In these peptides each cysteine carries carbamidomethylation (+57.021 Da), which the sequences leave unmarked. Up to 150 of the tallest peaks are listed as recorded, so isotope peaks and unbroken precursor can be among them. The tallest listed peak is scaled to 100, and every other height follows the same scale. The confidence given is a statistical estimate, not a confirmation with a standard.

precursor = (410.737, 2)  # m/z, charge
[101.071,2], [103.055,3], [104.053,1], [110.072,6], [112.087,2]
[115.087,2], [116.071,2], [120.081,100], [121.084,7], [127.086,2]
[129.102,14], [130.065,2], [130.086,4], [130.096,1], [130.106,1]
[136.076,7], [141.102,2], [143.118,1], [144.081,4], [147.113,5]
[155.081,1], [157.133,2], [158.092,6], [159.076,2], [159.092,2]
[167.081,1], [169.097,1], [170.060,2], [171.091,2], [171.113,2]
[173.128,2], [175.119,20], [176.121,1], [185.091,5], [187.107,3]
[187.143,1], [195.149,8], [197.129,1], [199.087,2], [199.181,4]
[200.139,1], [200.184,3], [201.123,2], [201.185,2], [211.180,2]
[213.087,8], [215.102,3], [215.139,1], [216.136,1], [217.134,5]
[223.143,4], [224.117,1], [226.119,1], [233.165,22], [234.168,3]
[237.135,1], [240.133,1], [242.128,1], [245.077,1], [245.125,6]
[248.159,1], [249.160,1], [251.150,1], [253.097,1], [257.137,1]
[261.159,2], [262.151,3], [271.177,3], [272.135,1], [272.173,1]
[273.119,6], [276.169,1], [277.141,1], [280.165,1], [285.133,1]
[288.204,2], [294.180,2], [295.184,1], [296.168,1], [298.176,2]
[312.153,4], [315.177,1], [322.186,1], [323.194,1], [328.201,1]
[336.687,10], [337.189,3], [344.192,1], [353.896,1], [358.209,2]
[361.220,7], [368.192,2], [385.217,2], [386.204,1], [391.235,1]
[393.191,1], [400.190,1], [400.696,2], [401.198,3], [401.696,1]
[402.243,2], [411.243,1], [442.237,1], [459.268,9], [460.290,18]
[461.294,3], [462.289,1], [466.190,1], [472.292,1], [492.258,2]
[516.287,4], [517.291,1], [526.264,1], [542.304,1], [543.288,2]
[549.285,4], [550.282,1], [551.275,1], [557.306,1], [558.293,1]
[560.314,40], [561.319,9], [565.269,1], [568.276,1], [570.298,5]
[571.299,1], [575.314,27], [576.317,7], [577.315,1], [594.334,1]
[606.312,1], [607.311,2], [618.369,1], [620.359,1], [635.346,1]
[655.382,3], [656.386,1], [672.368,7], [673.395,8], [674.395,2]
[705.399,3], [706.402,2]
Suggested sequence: FLTGNIR
Match confidence: 0.99
Alternative assignments: none close
Theoretical neutral mass: 819.4603 Da
Matched intensity: 47%
Backbone bonds with an ion: 6 of 6
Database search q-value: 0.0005
Protein: Probable hexaprenyl pyrophosphate synthase, mitochondrial (NCU02305, Q7S565)
Location: 93-99
Order not shown by the fragments: none
Ion assignments:
m/z 175.119: y1
m/z 288.204: y2
m/z 402.243: y3
m/z 459.268: y4
m/z 560.314: y5
m/z 673.395: y6
m/z 261.159: b2
m/z 158.092: y1-NH3
m/z 271.177: y2-NH3
m/z 385.217: y3-NH3
m/z 442.237: y4-NH3
m/z 542.304: y5-H2O
m/z 543.288: y5-NH3
m/z 655.382: y6-H2O
m/z 328.201: y6-H2O^2
m/z 344.192: b3-H2O
m/z 233.165: a2
m/z 159.076: int(TG)
m/z 187.143: int(LT-CO)
m/z 197.129: int(LT-H2O)
m/z 215.139: int(LT)
m/z 273.119: int(TGN)
m/z 386.204: int(LTGN)
m/z 112.087: imm R-NH3
m/z 120.081: imm F
m/z 121.084: imm F+i
m/z 176.121: y1+i
m/z 234.168: a2+i
m/z 561.319: y5+i
m/z 656.386: y6-H2O+i
m/z 674.395: y6+i

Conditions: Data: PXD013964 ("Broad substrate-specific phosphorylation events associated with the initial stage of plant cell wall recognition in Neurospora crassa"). Material from Neurospora crassa was analysed. Digestion: trypsin. MS instrument: Q Exactive.